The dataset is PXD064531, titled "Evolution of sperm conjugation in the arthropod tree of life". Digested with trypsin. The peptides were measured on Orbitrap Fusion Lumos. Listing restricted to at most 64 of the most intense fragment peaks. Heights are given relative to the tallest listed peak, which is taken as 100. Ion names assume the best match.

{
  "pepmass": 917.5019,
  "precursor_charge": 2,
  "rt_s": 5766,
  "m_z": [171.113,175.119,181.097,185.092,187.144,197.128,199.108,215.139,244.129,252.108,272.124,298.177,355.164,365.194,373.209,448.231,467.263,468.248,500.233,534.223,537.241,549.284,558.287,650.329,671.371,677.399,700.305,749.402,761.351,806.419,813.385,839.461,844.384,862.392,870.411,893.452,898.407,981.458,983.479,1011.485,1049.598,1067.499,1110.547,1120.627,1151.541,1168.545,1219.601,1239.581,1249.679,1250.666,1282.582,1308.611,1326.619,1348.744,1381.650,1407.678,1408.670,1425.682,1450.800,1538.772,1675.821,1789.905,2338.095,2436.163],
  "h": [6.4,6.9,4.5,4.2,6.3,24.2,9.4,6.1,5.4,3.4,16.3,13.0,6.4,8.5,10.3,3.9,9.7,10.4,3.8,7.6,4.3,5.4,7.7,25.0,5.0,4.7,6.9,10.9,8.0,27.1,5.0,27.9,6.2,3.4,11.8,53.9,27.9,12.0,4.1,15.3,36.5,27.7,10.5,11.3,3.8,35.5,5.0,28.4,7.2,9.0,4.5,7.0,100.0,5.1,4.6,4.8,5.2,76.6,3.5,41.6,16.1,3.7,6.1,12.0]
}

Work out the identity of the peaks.
373.209 y3, 558.287 y5, 671.371 y6, 839.461 y8, 1049.598 y10, 1120.627 y11, 1249.679 y12, 1348.744 y13, 272.124 b3, 468.248 b5-H2O, 244.129 a3

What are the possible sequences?
1. DGVLTVEAPLPALGQPEK	0.99

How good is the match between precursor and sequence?
Error in ppm: +0.5 (calculated m/z 917.5015).

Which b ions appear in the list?
b3.

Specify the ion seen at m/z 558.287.
The annotation at m/z 558.287 is y5, which stands for the last 5 residues (GQPEK), charge 1+.